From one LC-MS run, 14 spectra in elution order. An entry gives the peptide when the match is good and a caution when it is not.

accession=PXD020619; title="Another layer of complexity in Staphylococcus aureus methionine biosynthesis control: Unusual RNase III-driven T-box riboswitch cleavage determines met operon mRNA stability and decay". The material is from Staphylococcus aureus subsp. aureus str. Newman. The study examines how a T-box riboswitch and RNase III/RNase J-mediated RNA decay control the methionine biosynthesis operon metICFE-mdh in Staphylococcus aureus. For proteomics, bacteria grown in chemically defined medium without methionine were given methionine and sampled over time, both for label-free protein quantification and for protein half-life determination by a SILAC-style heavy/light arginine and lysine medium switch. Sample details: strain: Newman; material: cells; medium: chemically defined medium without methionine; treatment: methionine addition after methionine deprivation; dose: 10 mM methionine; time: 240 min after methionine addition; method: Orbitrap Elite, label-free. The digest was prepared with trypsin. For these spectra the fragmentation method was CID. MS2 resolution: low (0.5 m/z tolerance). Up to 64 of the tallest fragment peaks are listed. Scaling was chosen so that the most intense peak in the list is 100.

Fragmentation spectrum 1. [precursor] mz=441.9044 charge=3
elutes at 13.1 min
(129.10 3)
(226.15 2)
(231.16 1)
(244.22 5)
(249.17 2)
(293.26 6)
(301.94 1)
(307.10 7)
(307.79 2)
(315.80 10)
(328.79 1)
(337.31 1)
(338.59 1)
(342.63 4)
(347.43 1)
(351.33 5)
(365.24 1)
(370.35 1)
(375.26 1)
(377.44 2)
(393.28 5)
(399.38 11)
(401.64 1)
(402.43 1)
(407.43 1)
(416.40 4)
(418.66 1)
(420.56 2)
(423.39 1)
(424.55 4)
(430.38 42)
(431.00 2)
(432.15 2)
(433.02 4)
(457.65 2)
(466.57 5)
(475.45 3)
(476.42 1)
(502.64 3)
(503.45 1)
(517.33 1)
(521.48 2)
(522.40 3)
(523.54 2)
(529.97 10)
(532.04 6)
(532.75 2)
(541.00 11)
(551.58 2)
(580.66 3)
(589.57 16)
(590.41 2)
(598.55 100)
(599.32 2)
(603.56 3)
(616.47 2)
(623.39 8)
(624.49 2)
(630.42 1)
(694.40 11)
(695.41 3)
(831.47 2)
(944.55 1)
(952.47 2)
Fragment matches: 244.22 y2 +PK; 522.40 y4 +FM; 623.39 y5 +T; 694.40 y6 +A; 416.40 y7(2+) +H; 529.97 y9(2+) +NL; 598.55 y10(2+) +H; 399.38 y10(3+); 351.33 b6(2+); 541.00 b9(2+) +TFM; 129.10 y1-18; 226.15 y2-18; 315.80 b5(2+) or y8(3+); 589.57 b10(2+) or y10-18(2+); 624.49 y5 13C; 695.41 y6 13C
Proposed sequence: KHNLHATFMPK 99%
Precursor mass error: -0.3 ppm
Observed mass: 1322.691 Da

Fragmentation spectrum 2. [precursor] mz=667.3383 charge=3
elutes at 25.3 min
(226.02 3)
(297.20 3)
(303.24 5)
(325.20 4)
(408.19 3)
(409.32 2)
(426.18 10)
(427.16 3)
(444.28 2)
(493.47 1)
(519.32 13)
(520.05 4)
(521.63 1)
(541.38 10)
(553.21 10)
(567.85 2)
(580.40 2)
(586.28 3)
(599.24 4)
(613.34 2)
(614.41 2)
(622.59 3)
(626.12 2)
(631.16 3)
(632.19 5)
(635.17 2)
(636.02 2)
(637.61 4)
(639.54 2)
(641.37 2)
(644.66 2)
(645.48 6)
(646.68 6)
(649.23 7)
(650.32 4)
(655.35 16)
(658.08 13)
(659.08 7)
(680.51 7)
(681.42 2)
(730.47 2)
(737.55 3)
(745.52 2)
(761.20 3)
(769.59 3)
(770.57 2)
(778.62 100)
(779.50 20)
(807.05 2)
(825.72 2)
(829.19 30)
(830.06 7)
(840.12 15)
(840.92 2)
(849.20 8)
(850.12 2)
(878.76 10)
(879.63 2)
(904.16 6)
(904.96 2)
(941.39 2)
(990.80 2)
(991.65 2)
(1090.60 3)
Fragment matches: 303.24 y2 +KR; 680.51 y10(2+); 778.62 y12(2+) +PV; 519.32 y12(3+); 829.19 y13(2+) +T; 553.21 y13(3+); 878.76 y14(2+) +V; 849.20 b14(2+); 226.02 b2-18; 325.20 b3-18; 426.18 b4-18; 840.12 b14-18(2+); 541.38 y8(2+) or b5
Proposed sequence: ENVTPVYDRHELNEKR via the M+1 peak 98%
Observed mass: 1998.993 Da (M+1 peak)

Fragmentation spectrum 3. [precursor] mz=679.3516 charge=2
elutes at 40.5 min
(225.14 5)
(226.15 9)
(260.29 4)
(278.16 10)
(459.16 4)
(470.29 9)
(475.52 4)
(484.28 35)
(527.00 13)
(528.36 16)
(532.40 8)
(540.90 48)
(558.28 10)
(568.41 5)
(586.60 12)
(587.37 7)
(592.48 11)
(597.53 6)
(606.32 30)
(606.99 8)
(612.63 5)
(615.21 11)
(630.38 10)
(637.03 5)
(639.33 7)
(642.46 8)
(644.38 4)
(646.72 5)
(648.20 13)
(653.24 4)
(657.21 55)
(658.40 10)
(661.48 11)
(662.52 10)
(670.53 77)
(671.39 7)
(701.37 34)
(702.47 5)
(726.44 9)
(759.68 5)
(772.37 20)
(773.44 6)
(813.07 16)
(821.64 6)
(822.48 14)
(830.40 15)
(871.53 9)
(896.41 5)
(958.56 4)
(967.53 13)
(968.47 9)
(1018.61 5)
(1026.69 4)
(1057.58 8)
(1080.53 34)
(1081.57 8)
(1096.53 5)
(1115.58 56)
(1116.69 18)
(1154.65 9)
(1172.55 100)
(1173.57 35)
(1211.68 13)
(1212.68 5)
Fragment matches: 278.16 y2 +MK; 528.36 y4 +HL; 657.21 y5 +E; 772.37 y6 +D; 871.53 y7 +V; 1018.61 y8 +F; 1115.58 y9 +P; 1172.55 y10 +G; 701.37 b6; 830.40 b7 +E; 967.53 b8 +H; 484.28 b8(2+); 1080.53 b9 +L; 540.90 b9(2+); 1211.68 b10 +M; 606.32 b10(2+); 260.29 y2-18; 639.33 y5-18; 1154.65 y10-18; 225.14 b2-18; 226.15 b2-17; 470.29 b4-17; 568.41 b5-18; 558.28 y9(2+) or a5; 670.53 p-18(2+); 658.40 y5 13C; 702.47 b6 13C; 773.44 y6 13C; 968.47 b8 13C; 1081.57 b9 13C; 1116.69 y9 13C; 1173.57 y10 13C; 1212.68 b10 13C
Proposed sequence: [Carbamidomethyl]-KGPFVDEHLMK 55%; alternatively K[Carbamidomethyl]GPFVDEHLMK 20%
The doubt is over which residue is modified.
Observed mass: 1356.689 Da

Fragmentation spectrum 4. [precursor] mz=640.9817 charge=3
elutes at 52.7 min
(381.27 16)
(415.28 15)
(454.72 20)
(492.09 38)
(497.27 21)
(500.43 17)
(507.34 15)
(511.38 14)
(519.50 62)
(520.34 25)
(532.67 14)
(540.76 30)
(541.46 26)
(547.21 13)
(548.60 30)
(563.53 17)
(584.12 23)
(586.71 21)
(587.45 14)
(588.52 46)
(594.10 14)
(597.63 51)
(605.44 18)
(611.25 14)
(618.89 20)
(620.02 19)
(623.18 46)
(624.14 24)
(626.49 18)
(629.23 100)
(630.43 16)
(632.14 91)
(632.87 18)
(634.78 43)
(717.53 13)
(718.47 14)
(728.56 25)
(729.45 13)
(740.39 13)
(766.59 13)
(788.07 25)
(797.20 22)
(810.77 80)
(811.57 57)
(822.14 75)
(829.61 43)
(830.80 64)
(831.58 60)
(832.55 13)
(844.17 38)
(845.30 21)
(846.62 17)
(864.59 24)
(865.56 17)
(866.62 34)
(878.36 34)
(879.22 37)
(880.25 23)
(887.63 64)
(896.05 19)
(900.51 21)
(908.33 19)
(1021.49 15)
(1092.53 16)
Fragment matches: 500.43 y4; 728.56 y6 +VE; 829.61 y7 +T; 900.51 y8 +A; 507.34 y9(2+) +I; 866.62 y15(2+); 908.33 b7; 1021.49 b8 +I; 511.38 b8(2+); 1092.53 b9 +A; 547.21 b9(2+); 597.63 b10(2+) +T; 766.59 b13-18(2+); 629.23 y11(2+) or y5; 729.45 y6 13C
Proposed sequence: [Delta:H(2)C(2)]-YADEC[Carbamidomethyl]KDIATVEQKPK 75%
Observed mass: 1919.923 Da

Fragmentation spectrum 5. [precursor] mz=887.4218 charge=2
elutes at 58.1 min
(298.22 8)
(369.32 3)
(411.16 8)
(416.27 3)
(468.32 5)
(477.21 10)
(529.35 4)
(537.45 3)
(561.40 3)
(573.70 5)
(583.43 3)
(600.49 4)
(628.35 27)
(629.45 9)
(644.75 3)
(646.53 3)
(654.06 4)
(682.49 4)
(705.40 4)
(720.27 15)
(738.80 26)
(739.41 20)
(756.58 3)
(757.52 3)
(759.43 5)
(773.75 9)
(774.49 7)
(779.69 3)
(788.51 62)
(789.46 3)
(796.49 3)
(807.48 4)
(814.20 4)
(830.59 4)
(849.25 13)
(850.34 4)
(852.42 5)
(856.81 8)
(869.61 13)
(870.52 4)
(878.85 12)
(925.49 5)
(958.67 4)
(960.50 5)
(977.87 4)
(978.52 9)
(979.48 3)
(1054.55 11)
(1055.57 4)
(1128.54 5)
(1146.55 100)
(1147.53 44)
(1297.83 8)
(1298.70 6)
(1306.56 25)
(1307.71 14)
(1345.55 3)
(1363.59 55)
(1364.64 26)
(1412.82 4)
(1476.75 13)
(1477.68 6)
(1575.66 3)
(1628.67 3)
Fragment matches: 477.21 y5; 720.27 y8 +GGE; 849.25 y9 +E; 978.52 y10 +E; 1146.55 y12 +PA; 573.70 y12(2+); 1306.56 y13 +C[Carbamidomethyl]; 1363.59 y14 +G; 682.49 y14(2+); 1476.75 y15 +L; 738.80 y15(2+); 1575.66 y16 +V; 788.51 y16(2+); 298.22 b3 +VVV; 468.32 b5 +LG; 628.35 b6 +C[Carbamidomethyl]; 796.49 b8 +PA; 925.49 b9 +E; 1054.55 b10 +E; 1297.83 b13 +GGE; 960.50 y10-18; 1128.54 y12-18; 1345.55 y14-18; 600.49 a6; 629.45 b6 13C; 850.34 y9 13C; 979.48 y10 13C; 1055.57 b10 13C; 1147.53 y12 13C; 1298.70 b13 13C; 1307.71 y13 13C; 1364.64 y14 13C; 1477.68 y15 13C
Proposed sequence: VVVLGC[Carbamidomethyl]PAEEGGEN[Deamidated]GSAK 95%
Precursor mass error: +2.2 ppm
Observed mass: 1772.829 Da

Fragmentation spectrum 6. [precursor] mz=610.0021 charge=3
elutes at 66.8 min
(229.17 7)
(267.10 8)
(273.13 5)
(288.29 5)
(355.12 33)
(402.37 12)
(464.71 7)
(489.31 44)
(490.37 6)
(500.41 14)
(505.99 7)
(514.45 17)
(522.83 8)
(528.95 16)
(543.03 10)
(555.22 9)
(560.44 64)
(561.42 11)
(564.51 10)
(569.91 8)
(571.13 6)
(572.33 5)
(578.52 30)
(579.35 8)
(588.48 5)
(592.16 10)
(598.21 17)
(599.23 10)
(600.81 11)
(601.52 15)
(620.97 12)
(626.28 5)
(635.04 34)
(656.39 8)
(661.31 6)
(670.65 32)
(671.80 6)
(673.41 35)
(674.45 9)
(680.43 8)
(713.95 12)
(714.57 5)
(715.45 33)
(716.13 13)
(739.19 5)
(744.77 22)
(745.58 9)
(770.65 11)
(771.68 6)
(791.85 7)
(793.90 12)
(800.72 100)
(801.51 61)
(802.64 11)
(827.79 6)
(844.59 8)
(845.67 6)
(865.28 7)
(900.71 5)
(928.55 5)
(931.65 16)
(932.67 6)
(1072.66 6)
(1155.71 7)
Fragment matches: 288.29 y2 +IR; 402.37 y3 +N; 489.31 y4 +S; 560.44 y5 +A; 673.41 y6 +L; 744.77 y7 +A; 900.71 y9 +VG; 715.45 y13(2+); 800.72 y15(2+) +GI; 865.28 y16(2+) +E; 229.17 b2 +VE; 928.55 b8; 514.45 b9(2+) +V; 543.03 b10(2+) +G; 1155.71 b11 +A; 578.52 b11(2+); 635.04 b12(2+) +L; 670.65 b13(2+) +A; 713.95 b14(2+) +S; 827.79 b16(2+) +NI; 656.39 y6-17; 490.37 y4 13C; 561.42 y5 13C; 674.45 y6 13C; 745.58 y7 13C
Proposed sequence: VEGISK[Carbamidomethyl]EQVGALASNIR 20%; alternatively VEGISKE[Carbamidomethyl]QVGALASNIR 20%
The doubt is over which residue is modified.
Observed mass: 1826.984 Da

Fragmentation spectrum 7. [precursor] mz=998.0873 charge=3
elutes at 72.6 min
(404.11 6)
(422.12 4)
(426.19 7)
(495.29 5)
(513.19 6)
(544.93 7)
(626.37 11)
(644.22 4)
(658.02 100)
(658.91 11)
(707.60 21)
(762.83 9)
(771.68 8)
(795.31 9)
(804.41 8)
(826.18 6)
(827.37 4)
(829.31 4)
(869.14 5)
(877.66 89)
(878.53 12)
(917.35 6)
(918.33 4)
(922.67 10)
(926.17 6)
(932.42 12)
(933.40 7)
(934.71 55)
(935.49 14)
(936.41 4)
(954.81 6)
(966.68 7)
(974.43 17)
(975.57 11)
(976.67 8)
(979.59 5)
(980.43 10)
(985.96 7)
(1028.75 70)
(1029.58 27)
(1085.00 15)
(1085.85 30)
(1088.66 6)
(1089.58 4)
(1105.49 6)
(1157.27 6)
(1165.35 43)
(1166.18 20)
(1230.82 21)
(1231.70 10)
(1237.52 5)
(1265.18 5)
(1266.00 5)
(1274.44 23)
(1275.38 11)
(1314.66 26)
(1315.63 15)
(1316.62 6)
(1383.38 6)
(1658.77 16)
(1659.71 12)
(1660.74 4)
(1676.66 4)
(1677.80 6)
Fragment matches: 795.31 y7; 932.42 y8 +H; 1088.66 y10 +GV; 544.93 y10(2+); 1314.66 y12 +PE; 658.02 y12(2+); 707.60 y13(2+) +V; 771.68 y14(2+) +Q; 877.66 y16(2+) +PD; 934.71 y17(2+) +N; 1028.75 y19(2+) +GM; 1085.00 y20(2+) +L; 1165.35 y21(2+) +C[Carbamidomethyl]; 1230.82 y22(2+) +M; 1274.44 y23(2+) +S; 1237.52 b11; 1676.66 b15; 980.43 b18(2+) +PEG; 1265.18 y23-18(2+); 426.19 b4-18; 513.19 b5-18; 644.22 b6-18; 804.41 b7-18; 917.35 b8-18; 974.43 b9-18; 1105.49 b10-18; 1658.77 b15-18; 762.83 y14-18(2+) or y14-17(2+); 933.40 y8 13C; 975.57 b9-18 13C; 1089.58 y10 13C; 1315.63 y12 13C; 1659.71 b15-18 13C
Proposed sequence: EPGC[Carbamidomethyl]SMC[Carbamidomethyl]LGMNPDQVPEGVHC[Carbamidomethyl]ASTSNR via the M+2 peak 95%
Observed mass: 2991.240 Da (M+2 peak)

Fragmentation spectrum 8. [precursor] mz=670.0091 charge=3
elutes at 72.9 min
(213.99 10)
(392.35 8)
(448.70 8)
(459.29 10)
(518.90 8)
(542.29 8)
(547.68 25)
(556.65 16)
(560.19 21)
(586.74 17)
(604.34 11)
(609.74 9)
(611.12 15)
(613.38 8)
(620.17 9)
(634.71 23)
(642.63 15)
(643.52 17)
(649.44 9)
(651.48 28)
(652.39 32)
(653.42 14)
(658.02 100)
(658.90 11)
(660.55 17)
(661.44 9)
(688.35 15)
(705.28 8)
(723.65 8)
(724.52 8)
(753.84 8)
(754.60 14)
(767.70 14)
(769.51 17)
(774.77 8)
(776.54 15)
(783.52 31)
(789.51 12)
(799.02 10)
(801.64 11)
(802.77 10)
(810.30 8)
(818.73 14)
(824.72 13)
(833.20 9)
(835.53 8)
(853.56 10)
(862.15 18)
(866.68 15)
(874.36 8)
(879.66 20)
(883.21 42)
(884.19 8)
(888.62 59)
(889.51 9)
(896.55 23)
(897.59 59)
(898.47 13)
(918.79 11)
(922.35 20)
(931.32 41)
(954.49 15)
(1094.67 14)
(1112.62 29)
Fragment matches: 769.51 y7; 897.59 y8 +Q; 954.49 y9 +G; 1112.62 y11 +GT; 613.38 y12(2+) +I; 776.54 y15(2+) +INV; 931.32 y18(2+) +HN[Deamidated]G; 783.52 b7; 392.35 b7(2+); 896.55 b8 +I; 448.70 b8(2+); 518.90 b10-18(2+); 542.29 a5; 556.65 b11(2+) or y11(2+); 898.47 y8 13C
Proposed sequence: FHN[Deamidated]GINVIGTGQTYTSGIK 85%; alternatively FHNGIN[Deamidated]VIGTGQTYTSGIK 10%
The doubt is over which residue is modified.
Precursor mass error: -0.3 ppm
Observed mass: 2007.005 Da

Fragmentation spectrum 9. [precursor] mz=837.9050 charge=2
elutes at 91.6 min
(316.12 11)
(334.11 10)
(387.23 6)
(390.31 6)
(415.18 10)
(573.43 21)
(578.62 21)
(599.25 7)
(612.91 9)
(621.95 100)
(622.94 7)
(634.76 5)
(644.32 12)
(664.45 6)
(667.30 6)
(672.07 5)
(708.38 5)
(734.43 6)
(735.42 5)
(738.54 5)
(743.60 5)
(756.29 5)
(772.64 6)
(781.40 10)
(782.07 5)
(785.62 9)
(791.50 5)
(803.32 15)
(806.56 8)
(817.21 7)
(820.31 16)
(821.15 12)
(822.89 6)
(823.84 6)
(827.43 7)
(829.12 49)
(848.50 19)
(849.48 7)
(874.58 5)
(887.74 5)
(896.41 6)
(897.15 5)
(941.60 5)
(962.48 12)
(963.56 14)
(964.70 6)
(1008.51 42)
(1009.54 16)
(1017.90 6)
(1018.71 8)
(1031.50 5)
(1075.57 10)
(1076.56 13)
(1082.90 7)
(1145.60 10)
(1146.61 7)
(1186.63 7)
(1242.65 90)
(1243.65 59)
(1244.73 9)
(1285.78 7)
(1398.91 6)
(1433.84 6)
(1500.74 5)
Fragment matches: 644.32 y6; 791.50 y7 +F; 848.50 y8 +G; 1008.51 y9 +C[Carbamidomethyl]; 1145.60 y10 +H; 573.43 y10(2+); 1242.65 y11 +P; 621.95 y11(2+); 743.60 y14(2+) +GSV; 334.11 b3 +[Delta:H(2)C(2)]-YGS; 667.30 b6 +VPH; 827.43 b7 +C[Carbamidomethyl]; 1031.50 b9 +GF; 1500.74 b14; 612.91 y11-18(2+); 734.43 y14-18(2+); 316.12 b3-18; 415.18 b4-18; 829.12 p-18(2+); 849.48 y8 13C; 1009.54 y9 13C; 1146.61 y10 13C; 1243.65 y11 13C
Proposed sequence: [Delta:H(2)C(2)]-YGSVPHC[Carbamidomethyl]GFGLGLER 70%
Observed mass: 1673.795 Da

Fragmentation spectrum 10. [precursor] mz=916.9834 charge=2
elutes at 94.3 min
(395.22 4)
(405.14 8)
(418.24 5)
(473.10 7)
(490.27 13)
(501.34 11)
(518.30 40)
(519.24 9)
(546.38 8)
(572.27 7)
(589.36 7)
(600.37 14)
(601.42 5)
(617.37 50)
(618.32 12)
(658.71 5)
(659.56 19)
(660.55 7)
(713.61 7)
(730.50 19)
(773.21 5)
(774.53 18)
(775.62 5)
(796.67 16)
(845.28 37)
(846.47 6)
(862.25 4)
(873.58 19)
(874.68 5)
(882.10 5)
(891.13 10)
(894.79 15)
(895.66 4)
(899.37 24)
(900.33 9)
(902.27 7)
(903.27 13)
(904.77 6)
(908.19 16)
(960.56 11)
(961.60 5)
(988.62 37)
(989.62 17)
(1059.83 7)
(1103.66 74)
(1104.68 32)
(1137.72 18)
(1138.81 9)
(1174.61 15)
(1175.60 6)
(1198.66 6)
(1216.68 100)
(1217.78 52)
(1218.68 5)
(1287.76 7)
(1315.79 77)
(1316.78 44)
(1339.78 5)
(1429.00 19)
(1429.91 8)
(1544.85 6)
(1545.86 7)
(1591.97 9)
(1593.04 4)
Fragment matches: 418.24 y4; 546.38 y5 +K; 659.56 y6 +I; 774.53 y7 +D; 873.58 y8 +V; 988.62 y9 +D; 1103.66 y10 +D; 1216.68 y11 +L; 1315.79 y12 +V; 1429.00 y13 +I; 1591.97 y14 +Y; 796.67 y14(2+); 845.28 y15(2+) +P; 405.14 b3 +[Carbamidomethyl]-SPY; 518.30 b4 +I; 617.37 b5 +V; 730.50 b6 +L; 960.56 b8 +DD; 1174.61 b10 +VD; 1287.76 b11 +I; 1544.85 b13 +KE; 1198.66 y11-18; 501.34 b4-17; 490.27 a4; 589.36 a5; 908.19 p-18(2+); 519.24 b4 13C; 618.32 b5 13C; 660.55 y6 13C; 775.62 y7 13C; 874.68 y8 13C; 961.60 b8 13C; 989.62 y9 13C; 1104.68 y10 13C; 1175.60 b10 13C; 1217.78 y11 13C; 1316.78 y12 13C; 1429.91 y13 13C; 1545.86 b13 13C; 1593.04 y14 13C
Proposed sequence: [Carbamidomethyl]-SPYIVLDDVDIKEAAK 70%
Observed mass: 1831.952 Da

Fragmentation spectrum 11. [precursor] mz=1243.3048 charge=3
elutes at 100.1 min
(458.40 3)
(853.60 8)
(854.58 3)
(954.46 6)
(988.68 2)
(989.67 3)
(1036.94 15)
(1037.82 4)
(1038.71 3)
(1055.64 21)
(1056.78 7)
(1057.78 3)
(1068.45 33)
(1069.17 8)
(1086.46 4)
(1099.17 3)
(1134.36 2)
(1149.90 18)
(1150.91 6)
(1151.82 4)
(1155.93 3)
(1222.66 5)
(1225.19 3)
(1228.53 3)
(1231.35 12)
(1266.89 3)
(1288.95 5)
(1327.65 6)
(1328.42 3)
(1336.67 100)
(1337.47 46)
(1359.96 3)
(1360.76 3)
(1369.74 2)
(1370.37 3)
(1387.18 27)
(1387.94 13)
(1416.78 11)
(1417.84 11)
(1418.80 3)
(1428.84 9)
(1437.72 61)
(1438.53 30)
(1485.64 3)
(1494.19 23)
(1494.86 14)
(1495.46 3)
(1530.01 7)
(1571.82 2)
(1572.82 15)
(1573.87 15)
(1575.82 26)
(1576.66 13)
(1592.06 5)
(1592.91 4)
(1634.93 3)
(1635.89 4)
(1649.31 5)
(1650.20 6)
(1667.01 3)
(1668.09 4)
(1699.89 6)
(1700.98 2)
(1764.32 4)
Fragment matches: 458.40 y4; 988.68 y10; 1416.78 y14; 1530.01 y15 +I; 1667.01 y16 +H; 1068.45 y21(2+); 1149.90 y22(2+) +Y; 1336.67 y25(2+) +PIY; 1387.18 y26(2+) +T; 1437.72 y27(2+) +T; 1494.19 y28(2+) +I; 1575.82 y29(2+) +Y; 1699.89 y31(2+) +TF; 853.60 b7; 954.46 b8 +T; 1055.64 b9 +T; 1428.84 b12 +PIY; 1288.95 b23(2+); 1370.37 b24(2+) +Y; 854.58 b7 13C; 1056.78 b9 13C; 1417.84 y14 13C
Proposed sequence: AKETFYITTPIYYPSGN[Deamidated]LHIGHAYSTVAGDVIAR via the M+1 peak 90%
Observed mass: 3726.893 Da (M+1 peak)

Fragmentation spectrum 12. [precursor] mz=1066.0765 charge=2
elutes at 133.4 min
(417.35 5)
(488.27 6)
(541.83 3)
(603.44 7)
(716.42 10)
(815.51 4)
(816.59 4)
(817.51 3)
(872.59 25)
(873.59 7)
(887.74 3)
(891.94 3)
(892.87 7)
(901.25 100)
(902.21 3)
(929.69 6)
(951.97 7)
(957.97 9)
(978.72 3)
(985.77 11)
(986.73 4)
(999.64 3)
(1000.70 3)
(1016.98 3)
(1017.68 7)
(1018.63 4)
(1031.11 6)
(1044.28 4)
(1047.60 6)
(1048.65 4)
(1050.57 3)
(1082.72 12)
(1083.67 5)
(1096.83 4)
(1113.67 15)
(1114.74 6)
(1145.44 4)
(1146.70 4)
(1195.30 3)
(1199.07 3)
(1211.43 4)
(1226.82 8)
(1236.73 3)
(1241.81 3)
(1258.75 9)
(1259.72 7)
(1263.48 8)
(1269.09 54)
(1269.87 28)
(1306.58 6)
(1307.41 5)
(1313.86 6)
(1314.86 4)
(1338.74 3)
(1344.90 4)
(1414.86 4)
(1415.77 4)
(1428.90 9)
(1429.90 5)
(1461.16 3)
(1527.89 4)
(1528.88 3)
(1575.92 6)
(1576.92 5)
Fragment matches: 417.35 y4; 603.44 y6 +SV; 716.42 y7 +I; 815.51 y8 +V; 872.59 y9 +G; 985.77 y10 +I; 1113.67 y11 +Q; 1226.82 y12 +I; 1313.86 y13 +S; 1428.90 y14 +D; 1575.92 y15 +F; 901.25 y17(2+) +PQ; 957.97 y18(2+) +I; 1017.68 b9; 1258.75 b11 +QI; 1414.86 b13 +GV; 1527.89 b14 +I; 999.64 b9-18; 873.59 y9 13C; 986.73 y10 13C; 1018.63 b9 13C; 1114.74 y11 13C; 1259.72 b11 13C; 1314.86 y13 13C; 1415.77 b13 13C; 1429.90 y14 13C; 1528.88 b14 13C; 1576.92 y15 13C
Proposed sequence: TDIPQFDSIQIGVISVAAQK via the M+1 peak 99%
Observed mass: 2130.138 Da (M+1 peak)

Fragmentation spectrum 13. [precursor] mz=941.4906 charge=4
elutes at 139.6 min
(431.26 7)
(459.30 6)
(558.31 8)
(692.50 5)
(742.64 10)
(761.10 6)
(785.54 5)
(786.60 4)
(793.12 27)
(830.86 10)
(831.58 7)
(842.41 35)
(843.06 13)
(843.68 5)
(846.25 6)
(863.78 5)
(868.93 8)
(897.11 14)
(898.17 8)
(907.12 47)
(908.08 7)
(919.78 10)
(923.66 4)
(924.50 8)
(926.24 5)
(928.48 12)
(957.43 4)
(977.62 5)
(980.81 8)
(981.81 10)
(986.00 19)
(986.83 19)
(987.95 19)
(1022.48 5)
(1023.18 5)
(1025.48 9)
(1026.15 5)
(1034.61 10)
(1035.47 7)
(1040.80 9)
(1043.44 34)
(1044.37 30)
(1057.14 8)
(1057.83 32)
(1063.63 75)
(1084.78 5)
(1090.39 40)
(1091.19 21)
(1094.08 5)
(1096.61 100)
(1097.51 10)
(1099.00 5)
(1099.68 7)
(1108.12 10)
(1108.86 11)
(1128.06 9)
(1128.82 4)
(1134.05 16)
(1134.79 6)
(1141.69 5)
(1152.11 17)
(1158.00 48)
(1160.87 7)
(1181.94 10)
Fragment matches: 431.26 y8(2+); 742.64 y14(2+); 793.12 y15(2+) +T; 842.41 y16(2+) +V; 907.12 y17(2+) +E; 957.43 y18(2+) +T; 986.00 y19(2+) +G; 1043.44 y20(2+) +D; 1108.12 y21(2+) +E; 1181.94 y22(2+) +F; 1025.48 y28(3+); 1063.63 y29(3+) +N; 1096.61 y30(3+) +V; 1134.05 y31(3+) +I; 1158.00 y32(3+) +A; 897.11 b15(2+); 1040.80 b18(2+) +GTE; 1090.39 b19(2+) +V; 1034.61 y20-18(2+); 459.30 b4-18; 558.31 b5-18; 1141.69 b10-18
Proposed sequence: EYAIVNLDQLNKFEDGTEVTPALLVESGVVKN[Deamidated]EK 85%
Precursor mass error: +2.2 ppm
Observed mass: 3761.933 Da

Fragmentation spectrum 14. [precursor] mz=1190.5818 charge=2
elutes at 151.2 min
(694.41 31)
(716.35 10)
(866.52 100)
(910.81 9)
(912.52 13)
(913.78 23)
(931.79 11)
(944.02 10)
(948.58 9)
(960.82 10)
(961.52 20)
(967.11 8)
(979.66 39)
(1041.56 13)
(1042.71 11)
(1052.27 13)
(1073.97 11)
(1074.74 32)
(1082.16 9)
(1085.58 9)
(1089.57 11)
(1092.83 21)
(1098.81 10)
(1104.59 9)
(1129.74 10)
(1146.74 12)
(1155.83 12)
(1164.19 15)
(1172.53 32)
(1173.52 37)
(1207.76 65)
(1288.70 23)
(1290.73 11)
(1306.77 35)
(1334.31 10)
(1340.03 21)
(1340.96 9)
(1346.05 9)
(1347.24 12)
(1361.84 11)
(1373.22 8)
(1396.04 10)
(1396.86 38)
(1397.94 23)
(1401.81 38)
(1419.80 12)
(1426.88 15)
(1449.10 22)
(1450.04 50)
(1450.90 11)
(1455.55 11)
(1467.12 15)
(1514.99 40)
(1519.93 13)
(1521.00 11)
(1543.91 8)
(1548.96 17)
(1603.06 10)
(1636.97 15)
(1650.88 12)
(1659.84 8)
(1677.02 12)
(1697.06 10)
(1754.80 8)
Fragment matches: 694.41 y5; 866.52 y7 +GD; 979.66 y8 +L; 1092.83 y9 +L; 1207.76 y10 +D; 1306.77 y11 +V; 1419.80 y12 +I; 1548.96 y13 +E; 1677.02 y14 +Q; 961.52 b9; 1074.74 b10 +I; 1173.52 b11 +V; 1288.70 b12 +D; 1401.81 b13 +L; 1514.99 b14 +L
Proposed sequence: [Delta:H(2)C(2)]-ALGFSSDQEIVDLLGDNEYLR 85%
Precursor mass error: -4.4 ppm
Observed mass: 2379.149 Da